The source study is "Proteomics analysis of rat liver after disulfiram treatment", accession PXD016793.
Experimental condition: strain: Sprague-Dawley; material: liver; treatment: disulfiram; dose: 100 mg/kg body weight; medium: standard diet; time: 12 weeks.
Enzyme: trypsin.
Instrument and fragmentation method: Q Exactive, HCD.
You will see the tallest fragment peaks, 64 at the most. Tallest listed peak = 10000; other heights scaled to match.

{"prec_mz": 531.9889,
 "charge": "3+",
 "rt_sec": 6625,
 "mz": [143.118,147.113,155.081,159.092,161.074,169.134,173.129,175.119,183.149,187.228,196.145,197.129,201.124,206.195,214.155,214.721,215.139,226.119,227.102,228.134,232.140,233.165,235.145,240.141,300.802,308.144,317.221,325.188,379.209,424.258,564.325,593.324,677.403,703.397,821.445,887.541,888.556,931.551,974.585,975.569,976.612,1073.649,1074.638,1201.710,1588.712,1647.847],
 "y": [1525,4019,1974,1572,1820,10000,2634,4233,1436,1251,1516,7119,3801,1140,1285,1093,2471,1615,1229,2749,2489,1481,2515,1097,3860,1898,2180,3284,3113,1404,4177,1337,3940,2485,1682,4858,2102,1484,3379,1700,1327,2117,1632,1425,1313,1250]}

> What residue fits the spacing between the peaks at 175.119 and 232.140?
The peaks are 57.021 apart, matching glycine (G) with residue mass 57.021.

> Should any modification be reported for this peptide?
Yes. Modification list: carbamidomethylation on K11.

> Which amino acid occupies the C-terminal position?
Arginine, written R.

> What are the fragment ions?
y1 (175.119), y2 (232.140), y3 (379.209), y4 (564.325), y5 (677.403), y7 (887.541), y8 (974.585), y9 (1073.649), y10 (1201.710), b2 (197.129), a2 (169.134), int. VQ (228.134), int. PVQ (325.188), int. PVQV (424.258)

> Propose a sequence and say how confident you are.
VPPVQVSPLIK(cam)FGR (probable, 90%)